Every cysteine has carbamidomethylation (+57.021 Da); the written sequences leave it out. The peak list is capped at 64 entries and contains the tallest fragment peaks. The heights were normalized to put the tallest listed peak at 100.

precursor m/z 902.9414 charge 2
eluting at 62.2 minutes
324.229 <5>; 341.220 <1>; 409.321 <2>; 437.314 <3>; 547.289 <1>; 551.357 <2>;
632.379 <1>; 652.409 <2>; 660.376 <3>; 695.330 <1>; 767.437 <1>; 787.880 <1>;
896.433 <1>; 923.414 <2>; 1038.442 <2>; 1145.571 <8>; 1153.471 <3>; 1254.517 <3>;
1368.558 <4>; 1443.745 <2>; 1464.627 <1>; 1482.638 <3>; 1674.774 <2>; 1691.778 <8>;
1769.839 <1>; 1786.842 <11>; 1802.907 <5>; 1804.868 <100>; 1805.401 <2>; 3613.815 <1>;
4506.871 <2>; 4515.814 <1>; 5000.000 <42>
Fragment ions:
  1804.868 prec
  1691.778 y14
  324.229 b3
  1368.558 y11
  437.314 b4
  1254.517 y10
  1153.471 y9
  923.414 y7
  1038.442 y8
  551.357 b5
  652.409 b6
  1674.774 y14-17
  767.437 b7
  695.330 y5
  1464.627 y12-17
Proposed peptide: LPIINTDDNNNQMFR
Probability: 0.99
Mods: none | Elemental formula: C76H121N23O26S | Calculated mass: 1803.8574 Da | Precursor mass error: +6.0 ppm | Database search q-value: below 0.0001 | Measured neutral mass: 1803.868 Da

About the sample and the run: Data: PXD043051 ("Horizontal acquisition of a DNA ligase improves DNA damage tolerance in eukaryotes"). Sample source (organism): Adineta vaga. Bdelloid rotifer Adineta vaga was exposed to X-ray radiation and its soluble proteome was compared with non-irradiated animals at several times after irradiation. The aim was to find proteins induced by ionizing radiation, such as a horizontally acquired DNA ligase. Recorded for this sample: material: whole animal soluble protein extract. The protein sample was treated with trypsin for digestion. Spectra were acquired on timsTOF Pro.